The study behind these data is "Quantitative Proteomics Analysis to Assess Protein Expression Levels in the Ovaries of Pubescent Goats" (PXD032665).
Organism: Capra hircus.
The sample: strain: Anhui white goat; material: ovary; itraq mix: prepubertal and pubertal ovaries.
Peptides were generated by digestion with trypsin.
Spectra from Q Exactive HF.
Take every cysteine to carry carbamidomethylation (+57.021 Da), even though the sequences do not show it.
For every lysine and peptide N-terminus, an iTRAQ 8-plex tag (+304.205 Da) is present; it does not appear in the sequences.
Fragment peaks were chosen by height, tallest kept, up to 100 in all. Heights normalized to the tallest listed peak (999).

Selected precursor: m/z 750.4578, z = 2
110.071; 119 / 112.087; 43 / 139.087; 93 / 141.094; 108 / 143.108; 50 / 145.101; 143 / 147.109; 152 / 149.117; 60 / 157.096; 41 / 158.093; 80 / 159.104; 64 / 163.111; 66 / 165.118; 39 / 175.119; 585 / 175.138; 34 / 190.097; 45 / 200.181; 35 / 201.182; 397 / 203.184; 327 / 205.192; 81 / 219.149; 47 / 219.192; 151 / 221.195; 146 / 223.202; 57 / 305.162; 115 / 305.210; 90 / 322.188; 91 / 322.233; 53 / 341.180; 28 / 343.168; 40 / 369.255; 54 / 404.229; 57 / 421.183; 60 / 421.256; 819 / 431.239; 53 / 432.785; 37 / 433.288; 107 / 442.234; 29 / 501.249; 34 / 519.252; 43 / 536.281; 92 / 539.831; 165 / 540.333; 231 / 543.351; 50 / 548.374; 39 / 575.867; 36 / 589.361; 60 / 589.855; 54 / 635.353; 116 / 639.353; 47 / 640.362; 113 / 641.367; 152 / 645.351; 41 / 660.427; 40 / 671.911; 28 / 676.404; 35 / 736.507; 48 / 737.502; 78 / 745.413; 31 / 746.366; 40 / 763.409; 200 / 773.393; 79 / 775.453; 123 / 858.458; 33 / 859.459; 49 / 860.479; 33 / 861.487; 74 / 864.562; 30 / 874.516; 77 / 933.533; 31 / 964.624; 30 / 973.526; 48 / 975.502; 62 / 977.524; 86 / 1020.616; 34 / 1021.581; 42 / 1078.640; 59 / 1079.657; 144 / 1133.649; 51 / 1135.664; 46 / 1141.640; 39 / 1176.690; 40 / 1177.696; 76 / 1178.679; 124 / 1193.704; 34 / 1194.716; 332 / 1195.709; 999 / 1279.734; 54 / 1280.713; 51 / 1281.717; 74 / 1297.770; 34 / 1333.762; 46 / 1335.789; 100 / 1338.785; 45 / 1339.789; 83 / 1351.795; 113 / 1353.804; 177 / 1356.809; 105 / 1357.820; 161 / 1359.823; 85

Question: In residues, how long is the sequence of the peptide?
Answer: A total of 7 residues.

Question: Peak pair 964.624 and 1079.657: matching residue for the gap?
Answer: The residue mass of aspartate (D) is 115.027, which matches the gap of 115.033.

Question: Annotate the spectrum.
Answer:
175.12: y1
322.19: y2
421.26: y3
536.28: y4
635.35: y5
763.41: y6
737.50: b1
964.62: b3
1079.66: b4
540.33: b4^2
158.09: y1-NH3
305.16: y2-NH3
404.23: y3-NH3
519.25: y4-NH3
745.41: y6-H2O
112.09: Imm-R-NH3
305.21: whole tag

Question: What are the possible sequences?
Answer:
1. KQVDVFR - 0.98

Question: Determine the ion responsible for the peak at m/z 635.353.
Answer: The peak at m/z 635.353 is y5: the last 5 residues (VDVFR), charge 1+.

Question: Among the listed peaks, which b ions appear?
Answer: b1, b3 and b4.